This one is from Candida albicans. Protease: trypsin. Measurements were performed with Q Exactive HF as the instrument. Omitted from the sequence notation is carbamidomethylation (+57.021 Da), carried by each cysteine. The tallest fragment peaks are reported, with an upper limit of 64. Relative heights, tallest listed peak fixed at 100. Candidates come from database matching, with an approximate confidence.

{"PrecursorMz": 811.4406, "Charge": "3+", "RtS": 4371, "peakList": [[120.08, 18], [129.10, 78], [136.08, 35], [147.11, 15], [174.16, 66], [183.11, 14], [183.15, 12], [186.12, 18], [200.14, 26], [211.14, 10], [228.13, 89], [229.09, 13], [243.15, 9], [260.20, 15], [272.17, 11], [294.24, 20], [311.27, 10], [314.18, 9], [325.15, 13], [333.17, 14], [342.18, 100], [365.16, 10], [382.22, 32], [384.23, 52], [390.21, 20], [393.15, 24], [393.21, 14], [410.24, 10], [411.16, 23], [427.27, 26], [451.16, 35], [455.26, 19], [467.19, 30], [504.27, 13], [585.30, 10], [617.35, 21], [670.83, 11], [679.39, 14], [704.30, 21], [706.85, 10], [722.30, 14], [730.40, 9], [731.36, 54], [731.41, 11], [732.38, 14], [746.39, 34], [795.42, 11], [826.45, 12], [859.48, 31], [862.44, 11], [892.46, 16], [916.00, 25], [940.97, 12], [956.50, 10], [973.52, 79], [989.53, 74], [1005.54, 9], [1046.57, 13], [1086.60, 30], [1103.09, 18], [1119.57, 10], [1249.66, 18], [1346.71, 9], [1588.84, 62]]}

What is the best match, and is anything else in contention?
1) LNNIFGGKPIEYINLEIDEIK: confident

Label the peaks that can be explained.
147.11 [y1], 260.20 [y2], 504.27 [y4], 617.35 [y5], 746.39 [y6], 859.48 [y7], 973.52 [y8], 1086.60 [y9], 1249.66 [y10], 1588.84 [y13], 916.00 [y16 2+], 989.53 [y17 2+], 1103.09 [y19 2+], 228.13 [b2], 342.18 [b3], 455.26 [b4], 1346.71 [b12], 730.40 [b13 2+], 129.10 [y1-H2O], 956.50 [y8-NH3], 325.15 [b3-NH3], 585.30 [b5-NH3], 826.45 [b8-H2O], 200.14 [a2], 314.18 [a3], 427.27 [a4], 183.15 [int(PI-CO)], 186.12 [int(GK)], 211.14 [int(PI)], 229.09 [int(NN)], 243.15 [int(GGK)], 390.21 [int(FGGK)], 120.08 [imm. F], 136.08 [imm. Y]